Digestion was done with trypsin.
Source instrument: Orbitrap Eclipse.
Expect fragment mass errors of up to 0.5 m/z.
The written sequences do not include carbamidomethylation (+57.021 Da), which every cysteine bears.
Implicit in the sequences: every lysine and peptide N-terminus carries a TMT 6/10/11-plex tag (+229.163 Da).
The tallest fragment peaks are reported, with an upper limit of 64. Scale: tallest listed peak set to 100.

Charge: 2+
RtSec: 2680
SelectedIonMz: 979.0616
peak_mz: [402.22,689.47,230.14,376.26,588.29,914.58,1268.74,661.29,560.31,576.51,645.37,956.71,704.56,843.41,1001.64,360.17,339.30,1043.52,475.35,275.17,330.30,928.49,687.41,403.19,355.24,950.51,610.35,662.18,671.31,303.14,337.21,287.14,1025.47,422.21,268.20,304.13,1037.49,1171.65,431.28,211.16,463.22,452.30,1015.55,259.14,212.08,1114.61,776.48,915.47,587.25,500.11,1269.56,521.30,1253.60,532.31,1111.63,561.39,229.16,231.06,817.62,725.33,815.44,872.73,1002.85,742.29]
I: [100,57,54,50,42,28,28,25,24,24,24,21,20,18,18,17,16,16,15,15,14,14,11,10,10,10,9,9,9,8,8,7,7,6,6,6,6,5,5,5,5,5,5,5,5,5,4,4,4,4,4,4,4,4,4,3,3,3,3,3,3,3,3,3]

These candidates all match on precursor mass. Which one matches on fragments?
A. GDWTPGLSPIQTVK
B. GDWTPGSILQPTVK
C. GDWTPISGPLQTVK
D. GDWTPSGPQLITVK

Chosen: A (GDWTPGLSPIQTVK). Looking at matched b and y ions, we get 18 for A, 13 for B, 14 for C and 9 for D.

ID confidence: 99%
Ions assigned:
| m/z | ion |
|---|---|
| 402.22 | b2 |
| 689.47 | b4 |
| 376.26 | y1 |
| 588.29 | b3 |
| 914.58 | y6 |
| 1268.74 | y10 |
| 661.29 | a4 |
| 560.31 | a3 |
| 576.51 | y3 |
| 704.56 | y4 |
| 843.41 | b6 |
| 1001.64 | y7 |
| 1043.52 | b8 |
| 475.35 | y2 |
| 928.49 | a7 |
| 687.41 | y4-17 |
| 403.19 | b2 isotope |
| 671.31 | b4-18 |
| 287.14 | b1 |
| 1025.47 | b8-18 |
| 1171.65 | y9 |
| 1015.55 | a8 |
| 259.14 | a1 |
| 1114.61 | y8 |
| 915.47 | y6 isotope |
| 1269.56 | y10 isotope |
| 1253.60 | b10 |
| 817.62 | y5 |
| 815.44 | a6 |